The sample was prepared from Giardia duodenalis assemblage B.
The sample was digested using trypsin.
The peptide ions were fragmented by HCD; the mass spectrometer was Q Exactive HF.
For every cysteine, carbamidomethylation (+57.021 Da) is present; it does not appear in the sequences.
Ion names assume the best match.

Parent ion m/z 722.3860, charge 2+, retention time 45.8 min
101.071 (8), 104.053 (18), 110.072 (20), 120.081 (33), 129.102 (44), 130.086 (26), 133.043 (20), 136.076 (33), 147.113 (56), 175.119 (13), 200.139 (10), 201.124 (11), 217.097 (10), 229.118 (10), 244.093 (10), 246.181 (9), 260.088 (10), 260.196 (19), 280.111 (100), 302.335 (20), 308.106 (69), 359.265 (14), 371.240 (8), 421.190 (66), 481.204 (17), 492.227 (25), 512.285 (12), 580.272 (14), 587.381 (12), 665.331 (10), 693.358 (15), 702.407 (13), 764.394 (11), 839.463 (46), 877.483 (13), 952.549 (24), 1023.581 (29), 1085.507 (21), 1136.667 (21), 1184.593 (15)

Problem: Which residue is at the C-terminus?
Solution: Lysine (K).

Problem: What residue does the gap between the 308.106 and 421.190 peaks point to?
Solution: Subtraction gives 113.084, which matches the residue mass of leucine or isoleucine (L/I) (113.084).

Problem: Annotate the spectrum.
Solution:
  280.111 a2
  308.106 b2
  421.190 b3
  147.113 y1
  839.463 y7
  129.102 y1-H2O
  120.081 immonium F
  1023.581 y9
  130.086 y1-NH3
  492.227 b4
  952.549 y8
  1136.667 y10
  1085.507 b9
  133.043 a1
  110.072 immonium H
  260.196 y2
  481.204 int HDLD
  359.265 y3
  702.407 y6
  587.381 y5
  201.124 int DL-CO
  229.118 int DL

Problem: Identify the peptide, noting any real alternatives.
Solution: CFLAIHDLDVLK [99%]